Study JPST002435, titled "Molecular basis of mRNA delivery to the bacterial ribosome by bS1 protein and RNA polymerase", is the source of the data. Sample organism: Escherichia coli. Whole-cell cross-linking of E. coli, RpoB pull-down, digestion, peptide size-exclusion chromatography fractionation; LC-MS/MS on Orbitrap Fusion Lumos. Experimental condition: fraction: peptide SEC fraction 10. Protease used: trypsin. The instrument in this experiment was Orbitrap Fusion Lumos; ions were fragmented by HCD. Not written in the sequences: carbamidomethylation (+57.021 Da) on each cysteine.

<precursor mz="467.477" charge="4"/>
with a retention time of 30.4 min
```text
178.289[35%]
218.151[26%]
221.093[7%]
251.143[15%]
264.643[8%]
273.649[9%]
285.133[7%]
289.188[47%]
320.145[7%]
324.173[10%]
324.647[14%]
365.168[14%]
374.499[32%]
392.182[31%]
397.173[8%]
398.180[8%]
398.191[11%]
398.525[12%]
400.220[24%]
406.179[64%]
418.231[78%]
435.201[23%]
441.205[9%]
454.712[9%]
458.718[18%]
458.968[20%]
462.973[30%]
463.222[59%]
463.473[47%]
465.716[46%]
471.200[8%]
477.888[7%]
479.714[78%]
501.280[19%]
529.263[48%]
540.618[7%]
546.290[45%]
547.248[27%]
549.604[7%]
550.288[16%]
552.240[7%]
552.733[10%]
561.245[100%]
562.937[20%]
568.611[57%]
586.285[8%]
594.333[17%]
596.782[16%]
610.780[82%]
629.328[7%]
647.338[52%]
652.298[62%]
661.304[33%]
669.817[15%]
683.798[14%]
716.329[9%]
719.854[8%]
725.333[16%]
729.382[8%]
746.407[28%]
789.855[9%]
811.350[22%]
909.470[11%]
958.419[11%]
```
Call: YGAHGTSHFYVTQEAAK 99%
Modifications: none; Monoisotopic mass: 1865.8697 Da; Bond coverage: 11 of 16; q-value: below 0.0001; Neutral mass: 1865.879 Da; Stretches of unproven order: A3-H4, G5-H8, A16-K17
Fragment assignments:
```text
178.289[35%] = unassigned
218.151[26%] = y2
221.093[7%] = b2
251.143[15%] = unassigned
264.643[8%] = y5-H2O(2+)
273.649[9%] = y5(2+)
285.133[7%] = int(HF)
289.188[47%] = y3
320.145[7%] = b9(3+)
324.173[10%] = y6(2+)
324.647[14%] = unassigned
365.168[14%] = unassigned
374.499[32%] = b10(3+)
392.182[31%] = unassigned
397.173[8%] = b8-H2O(2+)
398.180[8%] = unassigned
398.191[11%] = unassigned
398.525[12%] = unassigned
400.220[24%] = y4-H2O
406.179[64%] = b8(2+)
418.231[78%] = y4
435.201[23%] = unassigned
441.205[9%] = b12(3+)
454.712[9%] = unassigned
458.718[18%] = unassigned
458.968[20%] = unassigned
462.973[30%] = precursor-H2O(4+)
463.222[59%] = precursor-NH3(4+)
463.473[47%] = precursor-NH3(4+)+i
465.716[46%] = unassigned
471.200[8%] = unassigned
477.888[7%] = unassigned
479.714[78%] = b9(2+)
501.280[19%] = unassigned
529.263[48%] = y5-NH3
540.618[7%] = unassigned
546.290[45%] = y5
547.248[27%] = unassigned
549.604[7%] = y15(3+)
550.288[16%] = unassigned
552.240[7%] = b10-H2O(2+)
552.733[10%] = unassigned
561.245[100%] = b10(2+)
562.937[20%] = unassigned
568.611[57%] = y16(3+)
586.285[8%] = unassigned
594.333[17%] = unassigned
596.782[16%] = unassigned
610.780[82%] = b11(2+)
629.328[7%] = y6-H2O
647.338[52%] = y6
652.298[62%] = b12-H2O(2+)
661.304[33%] = b12(2+)
669.817[15%] = unassigned
683.798[14%] = unassigned
716.329[9%] = b13-H2O(2+)
719.854[8%] = y13(2+)
725.333[16%] = b13(2+)
729.382[8%] = y7-NH3
746.407[28%] = y7
789.855[9%] = b14(2+)
811.350[22%] = b8
909.470[11%] = y8
958.419[11%] = b9
```